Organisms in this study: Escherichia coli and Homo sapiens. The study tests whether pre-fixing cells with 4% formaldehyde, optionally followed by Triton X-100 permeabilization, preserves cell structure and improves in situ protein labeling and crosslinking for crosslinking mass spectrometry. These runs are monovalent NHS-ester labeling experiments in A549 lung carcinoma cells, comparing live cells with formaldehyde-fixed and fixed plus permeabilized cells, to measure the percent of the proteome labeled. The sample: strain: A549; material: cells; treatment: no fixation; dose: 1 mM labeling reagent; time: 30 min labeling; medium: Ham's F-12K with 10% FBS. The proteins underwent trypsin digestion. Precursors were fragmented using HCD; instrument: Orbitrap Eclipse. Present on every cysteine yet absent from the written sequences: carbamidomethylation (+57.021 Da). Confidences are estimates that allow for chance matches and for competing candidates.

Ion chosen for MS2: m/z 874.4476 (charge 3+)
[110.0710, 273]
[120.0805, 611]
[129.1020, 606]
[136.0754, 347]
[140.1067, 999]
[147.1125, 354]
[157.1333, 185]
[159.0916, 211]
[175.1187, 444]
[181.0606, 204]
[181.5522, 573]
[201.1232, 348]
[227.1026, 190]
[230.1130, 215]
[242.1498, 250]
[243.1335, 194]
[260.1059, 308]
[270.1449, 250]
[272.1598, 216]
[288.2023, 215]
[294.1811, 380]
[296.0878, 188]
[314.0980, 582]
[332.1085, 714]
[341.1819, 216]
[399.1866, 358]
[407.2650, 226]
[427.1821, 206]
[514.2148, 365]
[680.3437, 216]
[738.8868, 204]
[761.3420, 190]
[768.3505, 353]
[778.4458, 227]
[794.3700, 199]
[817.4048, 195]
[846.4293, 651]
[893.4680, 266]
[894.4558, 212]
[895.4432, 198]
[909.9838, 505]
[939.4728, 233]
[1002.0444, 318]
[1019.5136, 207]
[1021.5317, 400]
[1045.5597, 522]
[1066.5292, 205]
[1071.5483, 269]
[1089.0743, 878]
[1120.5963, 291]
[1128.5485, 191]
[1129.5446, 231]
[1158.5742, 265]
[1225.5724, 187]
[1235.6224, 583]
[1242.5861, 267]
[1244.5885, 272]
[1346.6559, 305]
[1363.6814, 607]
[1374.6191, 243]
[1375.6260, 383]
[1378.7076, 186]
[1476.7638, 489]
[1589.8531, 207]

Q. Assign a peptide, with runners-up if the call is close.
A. ESDLSSK[Propionyl]TQLLQDVQDENKLFK
Estimated confidence: 90%
Other contenders: none in contention

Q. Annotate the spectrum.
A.
1089.0743	y(18)++
332.1085	b(3)+
120.0805	F immonium
1363.6814	y(11)+
129.1020	y(1)-H2O+
1235.6224	y(10)+
314.0980	b(3)-H2O+
1045.5597	y(17)++
909.9838	y(15)++
1476.7638	y(12)+
1021.5317	y(8)+
294.1811	y(2)+
514.2148	b(5)-H2O+
147.1125	y(1)+
201.1232	internal LS
1002.0444	y(16)++
1346.6559	y(11)-NH3+
1120.5963	y(9)+
893.4680	y(7)+
242.1498	internal QL
1129.5446	b(10)-NH3+ M+1
778.4458	y(6)+
407.2650	y(3)+
272.1598	internal SK[Propionyl]
230.1130	internal TQ
1589.8531	y(13)+
427.1821	b(4)-H2O+
738.8868	y(12)++
1128.5485	b(10)-NH3+

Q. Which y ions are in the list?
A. y1, y2, y3, y6, y7, y8, y9, y10, y11, y12, y13, y15, y16, y17 and y18.

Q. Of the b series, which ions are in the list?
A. b3.

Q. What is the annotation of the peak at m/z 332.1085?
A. Ion b(3)+ is the peak at m/z 332.1085: the first 3 residues (ESD), charge 1+.

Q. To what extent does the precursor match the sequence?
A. The error is -0.8 ppm, given a calculated m/z of 874.4483.